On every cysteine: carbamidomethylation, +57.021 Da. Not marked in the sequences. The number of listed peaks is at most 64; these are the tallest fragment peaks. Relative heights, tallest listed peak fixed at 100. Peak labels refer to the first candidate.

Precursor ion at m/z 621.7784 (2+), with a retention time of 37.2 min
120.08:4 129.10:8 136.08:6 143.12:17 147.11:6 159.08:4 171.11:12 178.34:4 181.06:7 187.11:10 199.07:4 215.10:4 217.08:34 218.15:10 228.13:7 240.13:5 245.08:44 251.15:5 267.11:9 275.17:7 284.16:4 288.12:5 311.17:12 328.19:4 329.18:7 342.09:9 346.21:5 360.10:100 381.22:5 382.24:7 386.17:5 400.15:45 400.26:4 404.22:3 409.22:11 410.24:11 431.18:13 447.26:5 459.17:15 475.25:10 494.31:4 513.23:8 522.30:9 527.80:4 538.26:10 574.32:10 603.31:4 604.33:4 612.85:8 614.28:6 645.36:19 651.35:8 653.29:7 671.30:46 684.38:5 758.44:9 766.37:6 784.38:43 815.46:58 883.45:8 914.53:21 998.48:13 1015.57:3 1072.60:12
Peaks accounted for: y3 +HED at 400.15; y4 +L at 513.23; y5 +T at 614.28; y6 +G at 671.30; y7 +L at 784.38; y8 +V at 883.45; y9 +D at 998.48; b2 +DE at 245.08; b3 +D at 360.10; b4 +V at 459.17; y6-H2O at 653.29; y7-H2O at 766.37; b3-H2O at 342.09; a2 at 217.08; a4 at 431.18; int(LG-CO) at 143.12; int(GT) at 159.08; int(LG) at 171.11; int(DV-CO) at 187.11; int(DV) at 215.10; int(LH) at 251.15; int(HE) at 267.11; int(DVL) at 328.19; int(GTLH) at 409.22
Best match: DEDVLGTLHED
Confidence: 0.99
Mods: none
Formula: C51H79N13O23
Precursor mass error: +0.9 ppm
Bond coverage: 7 of 10
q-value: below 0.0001
Neutral mass: 1241.542 Da

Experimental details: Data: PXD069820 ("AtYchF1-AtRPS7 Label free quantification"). Sample from Arabidopsis thaliana. Conditions of this sample: material: whole seedlings; time: 11 days old. Proteins were proteolysed with trypsin. These are HCD spectra acquired on Orbitrap Fusion Lumos.